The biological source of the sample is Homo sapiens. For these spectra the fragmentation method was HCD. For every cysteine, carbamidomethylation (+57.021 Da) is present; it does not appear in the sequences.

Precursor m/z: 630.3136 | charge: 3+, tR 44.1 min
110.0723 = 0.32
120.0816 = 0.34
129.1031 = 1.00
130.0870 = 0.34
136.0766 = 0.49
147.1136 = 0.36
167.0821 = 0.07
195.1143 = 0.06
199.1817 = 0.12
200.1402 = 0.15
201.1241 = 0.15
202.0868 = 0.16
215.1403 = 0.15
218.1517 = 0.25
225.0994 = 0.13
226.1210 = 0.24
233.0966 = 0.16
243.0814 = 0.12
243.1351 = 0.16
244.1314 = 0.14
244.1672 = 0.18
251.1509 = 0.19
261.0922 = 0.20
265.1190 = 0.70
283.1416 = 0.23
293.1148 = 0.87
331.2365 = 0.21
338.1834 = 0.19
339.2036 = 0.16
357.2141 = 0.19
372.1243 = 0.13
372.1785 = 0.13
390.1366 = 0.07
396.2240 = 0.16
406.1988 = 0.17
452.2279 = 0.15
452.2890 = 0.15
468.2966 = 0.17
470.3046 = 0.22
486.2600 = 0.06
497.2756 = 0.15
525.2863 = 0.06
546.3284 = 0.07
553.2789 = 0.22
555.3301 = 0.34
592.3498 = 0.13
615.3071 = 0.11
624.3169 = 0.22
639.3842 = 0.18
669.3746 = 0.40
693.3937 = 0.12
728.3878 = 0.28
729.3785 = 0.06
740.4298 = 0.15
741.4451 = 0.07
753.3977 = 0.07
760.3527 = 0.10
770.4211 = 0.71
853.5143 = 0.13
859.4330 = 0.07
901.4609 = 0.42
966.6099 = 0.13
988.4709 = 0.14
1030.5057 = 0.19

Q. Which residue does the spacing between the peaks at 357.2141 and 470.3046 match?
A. The step is 113.0905; leucine or isoleucine (L/I) has residue mass 113.0841 and matches it.

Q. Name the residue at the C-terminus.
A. Lysine, symbol K.

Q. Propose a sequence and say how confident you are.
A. LDKIEEMEMTNSHLAK, 99%

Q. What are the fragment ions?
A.
| m/z | ion |
|---|---|
| 147.1136 | y1 |
| 218.1517 | y2 |
| 331.2365 | y3 |
| 468.2966 | y4 |
| 555.3301 | y5 |
| 669.3746 | y6 |
| 770.4211 | y7 |
| 901.4609 | y8 |
| 1030.5057 | y9 |
| 357.2141 | b3 |
| 470.3046 | b4 |
| 728.3878 | b6 |
| 859.4330 | b7 |
| 988.4709 | b8 |
| 129.1031 | y1-H2O |
| 130.0870 | y1-NH3 |
| 200.1402 | y2-H2O |
| 753.3977 | y7-NH3 |
| 339.2036 | b3-H2O |
| 452.2890 | b4-H2O |
| 201.1241 | a2 |
| 624.3169 | parent-H2O³⁺ |
| 338.1834 | SHL internal |
| 372.1243 | EEM-H2O internal |
| 372.1785 | IEE internal |
| 390.1366 | EEM internal |
| 452.2279 | NSHL internal |
| 486.2600 | DKIE internal |
| 110.0723 | H immonium |

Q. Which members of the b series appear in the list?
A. b3, b4, b6, b7 and b8.

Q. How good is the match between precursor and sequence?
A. The calculated m/z comes out at 630.3096, for an error of +6.3 ppm.